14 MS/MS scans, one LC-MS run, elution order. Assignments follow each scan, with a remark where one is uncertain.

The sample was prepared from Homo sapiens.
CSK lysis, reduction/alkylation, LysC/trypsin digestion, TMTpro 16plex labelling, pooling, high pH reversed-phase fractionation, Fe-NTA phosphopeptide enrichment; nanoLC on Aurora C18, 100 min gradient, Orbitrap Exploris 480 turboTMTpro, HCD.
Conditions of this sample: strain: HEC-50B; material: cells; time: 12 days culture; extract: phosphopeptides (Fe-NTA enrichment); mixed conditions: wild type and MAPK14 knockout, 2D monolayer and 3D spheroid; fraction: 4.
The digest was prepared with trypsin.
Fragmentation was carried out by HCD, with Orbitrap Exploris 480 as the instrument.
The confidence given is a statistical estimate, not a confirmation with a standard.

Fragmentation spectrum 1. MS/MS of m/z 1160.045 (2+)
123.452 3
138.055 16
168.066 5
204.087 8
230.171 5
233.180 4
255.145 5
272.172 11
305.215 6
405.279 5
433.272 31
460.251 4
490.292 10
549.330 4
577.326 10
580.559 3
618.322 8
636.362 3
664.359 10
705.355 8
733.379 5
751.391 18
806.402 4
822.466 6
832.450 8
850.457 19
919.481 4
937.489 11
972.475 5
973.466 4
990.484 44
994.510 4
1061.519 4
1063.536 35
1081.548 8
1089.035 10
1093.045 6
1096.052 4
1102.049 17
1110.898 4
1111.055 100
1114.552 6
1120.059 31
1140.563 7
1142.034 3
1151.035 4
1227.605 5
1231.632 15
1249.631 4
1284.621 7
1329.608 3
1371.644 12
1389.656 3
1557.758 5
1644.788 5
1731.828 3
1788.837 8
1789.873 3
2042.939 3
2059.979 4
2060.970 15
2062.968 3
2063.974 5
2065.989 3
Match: (tmtpro)-QGSSSVSGS(ph)PAPSTSGTSTPR
Confidence: almost certain, 98%
Theoretical neutral mass: 2318.0712 Da
Observed mass: 2318.075 Da
Fragment annotation:
255.145  y2-17
272.172  y2
305.215  whole tag
405.279  a1
433.272  b1
460.251  y4
490.292  b2
549.330  a3
577.326  b3
618.322  y6
636.362  a4
664.359  b4
705.355  y7
733.379  b5-18
751.391  b5
806.402  y8
822.466  a6
832.450  b6-18
850.457  b6
919.481  b7-18
937.489  b7
972.475  y10-18
973.466  y10-17
990.484  y10
994.510  b8
1061.519  y11
1063.536  b9-98
1111.055  prec-98(2+)
1140.563  y12-18
1151.035  prec-18(2+)
1227.605  y13-98
1231.632  b11-98
1284.621  y14-98
1329.608  b11
1371.644  y15-98
1557.758  y17-98
1644.788  y18-98
1788.837  y20-98

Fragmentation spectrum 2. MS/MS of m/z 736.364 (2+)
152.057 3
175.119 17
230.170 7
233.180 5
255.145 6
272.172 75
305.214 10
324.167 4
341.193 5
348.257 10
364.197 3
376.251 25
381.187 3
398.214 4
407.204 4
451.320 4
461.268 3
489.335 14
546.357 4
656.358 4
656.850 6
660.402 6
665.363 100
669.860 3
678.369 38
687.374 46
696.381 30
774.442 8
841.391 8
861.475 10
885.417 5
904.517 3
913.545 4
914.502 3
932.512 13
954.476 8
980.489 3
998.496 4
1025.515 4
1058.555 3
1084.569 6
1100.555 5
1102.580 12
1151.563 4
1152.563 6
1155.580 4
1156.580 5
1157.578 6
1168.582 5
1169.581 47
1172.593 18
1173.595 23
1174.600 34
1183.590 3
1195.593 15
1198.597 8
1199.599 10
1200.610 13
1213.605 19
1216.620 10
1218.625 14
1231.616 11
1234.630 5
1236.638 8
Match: (tmtpro)-AIGNNSATS(ph)PR
Confidence: almost certain, 99%
Theoretical neutral mass: 1470.7153 Da
Observed mass: 1470.713 Da
Fragment annotation:
175.119  y1
255.145  y2-17
272.172  y2
305.214  whole tag
341.193  y3-98
348.257  a1
376.251  b1
489.335  b2
546.357  b3
660.402  b4
687.374  prec-98(2+)
774.442  b5
861.475  b6
885.417  y9-98
904.517  a7
914.502  b7-18
932.512  b7
998.496  y10-98
1102.580  b9-98

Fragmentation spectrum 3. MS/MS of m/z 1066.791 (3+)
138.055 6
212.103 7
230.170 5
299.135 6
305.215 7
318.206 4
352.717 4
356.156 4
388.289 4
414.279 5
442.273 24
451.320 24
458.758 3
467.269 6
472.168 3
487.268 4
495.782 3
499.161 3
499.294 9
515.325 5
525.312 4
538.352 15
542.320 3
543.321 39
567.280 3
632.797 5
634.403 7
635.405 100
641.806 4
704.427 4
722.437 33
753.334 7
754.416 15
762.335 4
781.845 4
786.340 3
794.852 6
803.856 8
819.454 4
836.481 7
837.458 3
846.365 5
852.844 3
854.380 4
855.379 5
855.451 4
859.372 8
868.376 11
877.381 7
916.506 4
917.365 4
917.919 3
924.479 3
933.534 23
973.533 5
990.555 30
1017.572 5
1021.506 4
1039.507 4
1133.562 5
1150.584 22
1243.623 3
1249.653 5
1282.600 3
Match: (tmtpro)-HTPNTS(ph)DNEGS(ph)DTEVC(cam)GPNSPSK(tmtpro)
Confidence: about even, 60%
Alternative assignments: (tmtpro)-HTPNTS(ph)DNEGSDT(ph)EVC(cam)GPNSPSK(tmtpro) - less likely, 30%
The doubt is over which residue is modified.
Observed mass: 3197.351 Da
Fragment annotation for the leading candidate:
212.103  internal-PN
299.135  internal-PNS
305.215  whole tag
318.206  y3(2+)
352.717  y4-18(2+)
356.156  internal-GPNS
414.279  a1
442.273  b1
451.320  y1
458.758  y6-17(2+)
467.269  y6(2+)
487.268  y7-17(2+)
495.782  y7(2+)
515.325  a2
525.312  b2-18
538.352  y2
543.321  b2
567.280  y8-17(2+)
635.405  y3
641.806  b9-98(2+)
704.427  y4-18
722.437  y4
754.416  b4
819.454  y5-17
836.481  y5
837.458  b5-18
916.506  y6-17
924.479  b6-98
933.534  y6
973.533  y7-17
990.555  y7
1039.507  b7-98
1133.562  y8-17
1150.584  y8
1249.653  y9
1282.600  b9-98

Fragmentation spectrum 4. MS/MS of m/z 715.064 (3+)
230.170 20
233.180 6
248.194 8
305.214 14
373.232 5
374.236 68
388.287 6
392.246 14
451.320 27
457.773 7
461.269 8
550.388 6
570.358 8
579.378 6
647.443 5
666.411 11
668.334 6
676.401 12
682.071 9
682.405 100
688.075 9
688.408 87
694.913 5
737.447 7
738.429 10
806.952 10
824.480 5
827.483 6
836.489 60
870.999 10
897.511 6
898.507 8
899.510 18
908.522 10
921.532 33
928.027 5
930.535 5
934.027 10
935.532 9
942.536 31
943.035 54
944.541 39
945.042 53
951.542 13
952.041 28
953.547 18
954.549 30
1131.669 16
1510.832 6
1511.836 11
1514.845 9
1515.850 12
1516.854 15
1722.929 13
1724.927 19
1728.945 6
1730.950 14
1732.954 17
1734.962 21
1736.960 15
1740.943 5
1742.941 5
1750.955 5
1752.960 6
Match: (tmtpro)-S(ph)PVSTRPLPSASQK(tmtpro)
Confidence: almost certain, 99%
Theoretical neutral mass: 2142.1695 Da
Observed mass: 2142.170 Da
Fragment annotation:
305.214  whole tag
451.320  y1
457.773  b6-98(2+)
461.269  y6(2+)
570.358  b3-98
579.378  y2
666.411  y3
668.334  b3
682.405  prec-98(3+)
694.913  y10(2+)
737.447  y4
738.429  y11(2+)
824.480  y5
827.483  y13-18(2+)
836.489  y13(2+)
921.532  y6
1131.669  y8

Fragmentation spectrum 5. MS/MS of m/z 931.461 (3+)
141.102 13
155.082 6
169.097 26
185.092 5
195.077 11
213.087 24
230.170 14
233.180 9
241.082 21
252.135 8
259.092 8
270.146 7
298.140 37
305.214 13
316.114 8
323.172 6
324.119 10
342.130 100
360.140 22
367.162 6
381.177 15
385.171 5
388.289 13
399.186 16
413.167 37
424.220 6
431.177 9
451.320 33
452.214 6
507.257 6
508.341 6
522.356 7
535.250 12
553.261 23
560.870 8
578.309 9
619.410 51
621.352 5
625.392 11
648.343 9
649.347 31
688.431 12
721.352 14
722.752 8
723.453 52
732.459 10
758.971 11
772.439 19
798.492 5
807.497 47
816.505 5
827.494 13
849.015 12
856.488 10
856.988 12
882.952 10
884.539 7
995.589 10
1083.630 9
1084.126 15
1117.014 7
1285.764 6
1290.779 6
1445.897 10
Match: (ac)-SETAPAETAT(ph)PAPVEK(tmtpro)S(ph)PAK(tmtpro)
Confidence: more likely than not, 80%
Alternative assignments: (ac)-SETAPAET(ph)ATPAPVEK(tmtpro)S(ph)PAK(tmtpro) - less likely, 20%
The doubt is over which residue is modified.
Observed mass: 2791.361 Da
Fragment annotation for the leading candidate:
141.102  internal-AP-28
169.097  internal-AP
241.082  b2-18
252.135  internal-TAP-18
259.092  b2
270.146  internal-TAP
298.140  internal-PAE
305.214  whole tag
342.130  b3-18
360.140  b3
399.186  internal-ETAP
413.167  b4-18
431.177  b4
451.320  y1
522.356  y2
560.870  y5-98(2+)
619.410  y3
625.392  y6-98(2+)
688.431  y4-98
723.453  y8-98(2+)
758.971  y9-98(2+)
772.439  y8(2+)
807.497  y10-98(2+)
856.488  y10(2+)
856.988  y10(2+)+i
1445.897  y8-98

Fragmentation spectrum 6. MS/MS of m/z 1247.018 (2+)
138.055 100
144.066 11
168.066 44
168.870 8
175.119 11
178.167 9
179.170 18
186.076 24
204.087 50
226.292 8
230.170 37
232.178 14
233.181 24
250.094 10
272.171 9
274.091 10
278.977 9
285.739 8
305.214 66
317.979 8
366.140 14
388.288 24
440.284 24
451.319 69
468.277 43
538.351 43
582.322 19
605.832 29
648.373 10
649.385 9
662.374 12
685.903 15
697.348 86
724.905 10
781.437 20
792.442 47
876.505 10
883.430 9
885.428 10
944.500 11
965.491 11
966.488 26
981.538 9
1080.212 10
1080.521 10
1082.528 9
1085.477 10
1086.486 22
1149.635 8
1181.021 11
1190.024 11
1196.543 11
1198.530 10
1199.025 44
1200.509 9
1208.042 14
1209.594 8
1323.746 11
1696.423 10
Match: (tmtpro)-YNDWSDDDDDS(ph)NESK(tmtpro)
Confidence: almost certain, 99%
Theoretical neutral mass: 2492.0150 Da
Observed mass: 2492.021 Da
Fragment annotation:
305.214  whole tag
440.284  a1
451.319  y1
468.277  b1
538.351  y2
582.322  b2
649.385  y3-18
697.348  b3
781.437  y4
883.430  b4
965.491  y6-98
1080.521  y7-98
1085.477  b6
1200.509  b7

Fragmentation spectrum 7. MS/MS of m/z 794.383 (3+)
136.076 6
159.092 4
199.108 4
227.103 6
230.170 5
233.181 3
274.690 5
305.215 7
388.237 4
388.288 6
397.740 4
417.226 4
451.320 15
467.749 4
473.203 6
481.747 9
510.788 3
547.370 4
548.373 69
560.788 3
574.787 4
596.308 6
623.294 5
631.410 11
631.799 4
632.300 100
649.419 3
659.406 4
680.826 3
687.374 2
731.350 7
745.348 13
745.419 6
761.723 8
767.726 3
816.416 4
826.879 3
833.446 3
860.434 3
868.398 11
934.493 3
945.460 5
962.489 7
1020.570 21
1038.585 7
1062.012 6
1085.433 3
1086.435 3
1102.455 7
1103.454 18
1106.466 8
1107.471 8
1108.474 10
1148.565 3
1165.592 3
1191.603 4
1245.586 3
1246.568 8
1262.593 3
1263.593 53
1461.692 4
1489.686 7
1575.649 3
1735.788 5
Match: (tmtpro)-NREEEWDPEYT(ph)PK(tmtpro)
Confidence: almost certain, 99%
Theoretical neutral mass: 2380.1234 Da
Observed mass: 2380.127 Da
Fragment annotation:
136.076  imm Y
159.092  imm W
199.108  internal-PE-28
227.103  internal-PE
274.690  y2(2+)
305.215  whole tag
397.740  y4-98(2+)
417.226  b4(2+)
451.320  y1
481.747  b5(2+)
510.788  y6-98(2+)
548.373  y2
574.787  b6(2+)
623.294  b7-18(2+)
631.410  y3-98
632.300  b7(2+)
680.826  b8(2+)
687.374  b3-17
745.348  b9(2+)
761.723  prec-98(3+)
816.416  b4-17
826.879  b10(2+)
833.446  b4
868.398  b11-98(2+)
934.493  a5
945.460  b5-17
962.489  b5
1020.570  y6-98
1148.565  b6
1245.586  b7-18
1246.568  b7-17
1263.593  b7
1461.692  a9
1489.686  b9
1735.788  b11-98

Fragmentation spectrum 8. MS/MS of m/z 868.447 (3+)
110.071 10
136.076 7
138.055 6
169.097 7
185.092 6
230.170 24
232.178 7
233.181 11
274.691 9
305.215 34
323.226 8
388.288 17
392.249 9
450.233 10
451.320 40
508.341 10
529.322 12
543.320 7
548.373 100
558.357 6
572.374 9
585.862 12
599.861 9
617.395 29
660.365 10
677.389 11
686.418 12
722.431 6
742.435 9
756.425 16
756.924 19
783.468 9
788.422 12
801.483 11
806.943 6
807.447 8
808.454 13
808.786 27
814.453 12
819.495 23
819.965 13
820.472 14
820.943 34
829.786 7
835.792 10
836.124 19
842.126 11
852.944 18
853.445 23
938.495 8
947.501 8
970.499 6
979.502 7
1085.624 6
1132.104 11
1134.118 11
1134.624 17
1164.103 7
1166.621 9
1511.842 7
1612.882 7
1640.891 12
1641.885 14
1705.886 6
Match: (tmtpro)-SERPPTILM(ox)TEEPSS(ph)PK(tmtpro)
Confidence: highly likely, 95%
Theoretical neutral mass: 2602.3211 Da
Observed mass: 2602.319 Da
Fragment annotation:
274.691  y2(2+)
305.215  whole tag
392.249  b1
450.233  y5(2+)
451.320  y1
543.320  b7(2+)
548.373  y2
599.861  b8(2+)
617.395  y3-98
660.365  b3-17
677.389  b3
756.425  b4-18
788.422  b11(2+)
801.483  y5-98
835.792  prec-98(3+)
836.124  prec-98(3+)+i
852.944  b12(2+)
853.445  b12(2+)+i
979.502  b15-98(2+)
1085.624  b7
1511.842  b11-64
1640.891  b12-64
1641.885  b12-64+i

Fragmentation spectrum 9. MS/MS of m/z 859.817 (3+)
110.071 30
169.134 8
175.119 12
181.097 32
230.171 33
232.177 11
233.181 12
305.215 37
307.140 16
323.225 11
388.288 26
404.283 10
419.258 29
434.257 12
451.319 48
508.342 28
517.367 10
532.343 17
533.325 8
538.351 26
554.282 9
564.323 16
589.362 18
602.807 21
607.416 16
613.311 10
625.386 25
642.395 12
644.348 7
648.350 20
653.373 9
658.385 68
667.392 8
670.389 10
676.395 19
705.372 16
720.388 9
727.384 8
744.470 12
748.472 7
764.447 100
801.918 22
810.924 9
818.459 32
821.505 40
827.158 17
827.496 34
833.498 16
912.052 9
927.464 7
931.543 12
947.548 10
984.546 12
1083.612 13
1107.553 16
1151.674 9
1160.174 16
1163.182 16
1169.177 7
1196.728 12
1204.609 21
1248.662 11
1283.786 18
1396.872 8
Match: (tmtpro)-NLGSPT(ph)QVISK(tmtpro)PESK(tmtpro)
Confidence: about even, 55%
Alternative assignments: (tmtpro)-NLGS(ph)PTQVISK(tmtpro)PESK(tmtpro) - about even, 40%
The doubt is over which residue is modified.
Observed mass: 2576.429 Da
Fragment annotation for the leading candidate:
305.215  whole tag
419.258  b1
451.319  y1
532.343  b2
538.351  y2
589.362  b3
642.395  y6(2+)
658.385  b4-18
667.392  y3
676.395  b4
748.472  y8(2+)
764.447  y4
827.158  prec-98(3+)
827.496  prec-98(3+)+i
984.546  b7-98
1083.612  b8-98
1283.786  y6
1396.872  y7

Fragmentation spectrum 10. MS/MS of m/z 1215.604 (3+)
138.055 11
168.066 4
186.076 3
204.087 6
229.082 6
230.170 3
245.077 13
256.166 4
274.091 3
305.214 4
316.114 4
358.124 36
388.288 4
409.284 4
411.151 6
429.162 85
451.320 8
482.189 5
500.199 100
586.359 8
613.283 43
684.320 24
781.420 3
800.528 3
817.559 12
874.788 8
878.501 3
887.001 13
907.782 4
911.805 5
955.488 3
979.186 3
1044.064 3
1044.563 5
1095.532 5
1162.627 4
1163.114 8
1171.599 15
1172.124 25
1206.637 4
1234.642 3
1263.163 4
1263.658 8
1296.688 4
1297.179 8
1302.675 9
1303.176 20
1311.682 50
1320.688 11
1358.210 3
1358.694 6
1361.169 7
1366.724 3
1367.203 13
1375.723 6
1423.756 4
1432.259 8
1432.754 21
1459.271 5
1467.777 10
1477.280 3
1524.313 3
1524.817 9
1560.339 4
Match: (ac)-ADEAALALQPGGSPS(ph)AAGADREAASSPAGEPLRK(tmtpro)
Confidence: about even, 55%
Alternative assignments: (ac)-ADEAALALQPGGS(ph)PSAAGADREAASSPAGEPLRK(tmtpro) - less likely, 30%
The doubt is over which residue is modified.
Observed mass: 3643.790 Da
Fragment annotation for the leading candidate:
229.082  b2
245.077  internal-DE
256.166  internal-AAL
305.214  whole tag
316.114  internal-DEA
358.124  b3
409.284  y4(2+)
411.151  b4-18
429.162  b4
451.320  y1
482.189  b5-18
500.199  b5
586.359  y8(2+)
613.283  b6
684.320  b7
800.528  y4-17
817.559  y4
887.001  y14(2+)
1044.064  y18(2+)
1044.563  y18(2+)+i
1162.627  y21-98(2+)
1234.642  y23-98(2+)
1263.163  y24-98(2+)
1263.658  y24-98(2+)+i
1311.682  y25-98(2+)
1375.723  y26-98(2+)
1432.259  y27-98(2+)
1432.754  y27-98(2+)+i
1467.777  y28-98(2+)
1524.313  y29-98(2+)
1524.817  y29-98(2+)+i

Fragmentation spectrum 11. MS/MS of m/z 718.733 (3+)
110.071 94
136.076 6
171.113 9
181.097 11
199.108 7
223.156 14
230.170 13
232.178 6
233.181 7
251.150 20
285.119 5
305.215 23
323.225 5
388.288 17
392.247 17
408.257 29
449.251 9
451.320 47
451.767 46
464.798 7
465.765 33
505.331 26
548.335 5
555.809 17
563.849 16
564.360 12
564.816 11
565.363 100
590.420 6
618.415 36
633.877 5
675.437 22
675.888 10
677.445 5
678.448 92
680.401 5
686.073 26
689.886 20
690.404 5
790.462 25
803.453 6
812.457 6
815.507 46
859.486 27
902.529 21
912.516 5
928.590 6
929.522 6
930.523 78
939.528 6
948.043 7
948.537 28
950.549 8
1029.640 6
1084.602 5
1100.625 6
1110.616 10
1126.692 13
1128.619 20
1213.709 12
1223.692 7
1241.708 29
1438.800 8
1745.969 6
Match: (tmtpro)-SLLGDS(ph)APTLHLNK(tmtpro)
Confidence: almost certain, 99%
Theoretical neutral mass: 2153.1743 Da
Observed mass: 2153.177 Da
Fragment annotation:
110.071  imm H
171.113  internal-LG
181.097  internal-PT-18
199.108  internal-PT
223.156  internal-LH-28
251.150  internal-LH
305.215  whole tag
392.247  b1
408.257  y4(2+)
449.251  internal-PTLH
451.320  y1
464.798  y5(2+)
505.331  b2
548.335  y2-17
563.849  y7(2+)
565.363  y2
590.420  a3
618.415  b3
633.877  y9-98(2+)
675.437  b4
678.448  y3
686.073  prec-98(3+)
689.886  b11-98(2+)
790.462  b5
803.453  b13-98(2+)
815.507  y4
859.486  b6-98
928.590  y5
930.523  b7-98
1029.640  y6
1126.692  y7
1128.619  b9-98
1241.708  b10-98
1438.800  y11-98

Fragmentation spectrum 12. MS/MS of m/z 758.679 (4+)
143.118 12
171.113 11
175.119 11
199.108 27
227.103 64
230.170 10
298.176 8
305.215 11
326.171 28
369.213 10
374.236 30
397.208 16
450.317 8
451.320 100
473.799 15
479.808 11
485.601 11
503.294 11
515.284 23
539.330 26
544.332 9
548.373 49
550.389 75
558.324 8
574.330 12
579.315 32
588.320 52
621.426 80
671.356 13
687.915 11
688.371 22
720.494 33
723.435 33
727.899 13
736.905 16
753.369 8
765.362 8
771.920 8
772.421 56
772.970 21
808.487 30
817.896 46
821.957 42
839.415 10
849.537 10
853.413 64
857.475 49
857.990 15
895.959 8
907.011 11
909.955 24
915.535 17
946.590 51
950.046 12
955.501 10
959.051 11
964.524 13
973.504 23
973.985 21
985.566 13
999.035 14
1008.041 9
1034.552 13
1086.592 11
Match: (tmtpro)-S(ph)PSSK(tmtpro)PSLAVAVDSAPEVAVK(tmtpro)
Confidence: highly likely, 95%
Theoretical neutral mass: 3030.6824 Da
Observed mass: 3030.687 Da
Fragment annotation:
143.118  internal-AV-28
171.113  internal-AV
199.108  internal-PE-28
227.103  internal-PE
298.176  internal-PSL
305.215  whole tag
326.171  internal-PEV
369.213  internal-PSLA
397.208  internal-APEV
451.320  y1
473.799  y6(2+)
539.330  b5-98(2+)
550.389  y2
558.324  b3-98
579.315  b5-18(2+)
588.320  b5(2+)
621.426  y3
671.356  b7-18(2+)
687.915  b8-98(2+)
720.494  y4
723.435  b9-98(2+)
727.899  b8-18(2+)
736.905  b8(2+)
772.421  b9(2+)
772.970  b10-98(2+)
808.487  b11-98(2+)
821.957  b10(2+)
849.537  y5
857.475  b11(2+)
907.011  b12(2+)
915.535  b13-98(2+)
946.590  y6
959.051  b14-98(2+)
964.524  b13(2+)
999.035  b14-18(2+)
1008.041  b14(2+)
1034.552  b15-18(2+)

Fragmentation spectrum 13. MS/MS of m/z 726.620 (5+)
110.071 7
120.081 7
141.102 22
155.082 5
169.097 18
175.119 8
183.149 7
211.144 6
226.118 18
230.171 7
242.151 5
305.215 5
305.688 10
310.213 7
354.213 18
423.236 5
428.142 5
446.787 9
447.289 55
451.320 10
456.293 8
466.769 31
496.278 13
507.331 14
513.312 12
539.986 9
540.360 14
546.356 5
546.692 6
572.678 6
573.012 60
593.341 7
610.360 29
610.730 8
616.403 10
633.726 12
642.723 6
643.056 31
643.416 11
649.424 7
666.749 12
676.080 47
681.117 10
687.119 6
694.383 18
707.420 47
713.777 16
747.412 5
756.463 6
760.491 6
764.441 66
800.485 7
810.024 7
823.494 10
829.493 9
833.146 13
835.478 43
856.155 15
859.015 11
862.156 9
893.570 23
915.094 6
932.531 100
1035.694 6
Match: (tmtpro)-SK(tmtpro)S(ph)PPK(tmtpro)VPIVIQDDSLPAGPPPQIR
Confidence: highly likely, 85%
Alternative assignments: (tmtpro)-S(ph)K(tmtpro)SPPK(tmtpro)VPIVIQDDSLPAGPPPQIR - less likely, 15%
The doubt is over which residue is modified.
Theoretical neutral mass: 3628.0575 Da
Observed mass: 3628.064 Da
Fragment annotation for the leading candidate:
141.102  internal-PA-28
155.082  internal-GP
169.097  internal-PA
175.119  y1
183.149  internal-PI-28
211.144  internal-PI
226.118  internal-PQ
242.151  internal-IQ
305.215  whole tag
305.688  y5(2+)
310.213  internal-VPI
354.213  y6(2+)
447.289  b3-98(2+)
466.769  y9(2+)
496.278  b3(2+)
513.312  y4
539.986  b6(3+)
573.012  b7(3+)
643.056  b9(3+)
676.080  b10(3+)
707.420  y6
713.777  b11(3+)
747.412  y7-17
756.463  b12(3+)
760.491  b6-98(2+)
764.441  y7
810.024  b7-98(2+)
833.146  b14(3+)
835.478  y8
859.015  b7(2+)
862.156  b15(3+)
893.570  b3-98
915.094  b9-98(2+)
932.531  y9

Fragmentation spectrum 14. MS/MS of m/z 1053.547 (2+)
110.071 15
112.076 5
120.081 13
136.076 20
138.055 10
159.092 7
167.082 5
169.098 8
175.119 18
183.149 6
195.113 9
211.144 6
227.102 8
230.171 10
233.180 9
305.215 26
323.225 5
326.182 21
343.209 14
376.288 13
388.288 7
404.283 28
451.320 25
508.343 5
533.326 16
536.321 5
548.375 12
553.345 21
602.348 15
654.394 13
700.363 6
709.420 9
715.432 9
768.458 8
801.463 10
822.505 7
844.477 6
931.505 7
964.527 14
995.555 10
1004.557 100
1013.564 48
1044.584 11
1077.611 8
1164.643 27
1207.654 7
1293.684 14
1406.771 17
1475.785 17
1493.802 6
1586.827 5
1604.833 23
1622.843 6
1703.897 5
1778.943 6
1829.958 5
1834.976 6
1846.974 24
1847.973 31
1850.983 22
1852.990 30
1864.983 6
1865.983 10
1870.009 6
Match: (tmtpro)-VES(ph)LESLYFTPIPAR
Confidence: almost certain, 99%
Theoretical neutral mass: 2105.0771 Da
Observed mass: 2105.079 Da
Fragment annotation:
120.081  imm F
136.076  imm Y
169.098  internal-PA
175.119  y1
183.149  internal-PI-28
211.144  internal-PI
305.215  whole tag
326.182  y3-17
343.209  y3
376.288  a1
404.283  b1
533.326  b2
536.321  y5-17
553.345  y5
602.348  b3-98
654.394  y6
715.432  b4-98
801.463  y7
844.477  b5-98
931.505  b6-98
964.527  y8
1004.557  prec-98(2+)
1044.584  b7-98
1077.611  y9
1164.643  y10
1207.654  b8-98
1293.684  y11
1406.771  y12
1475.785  y13-98
1604.833  y14-98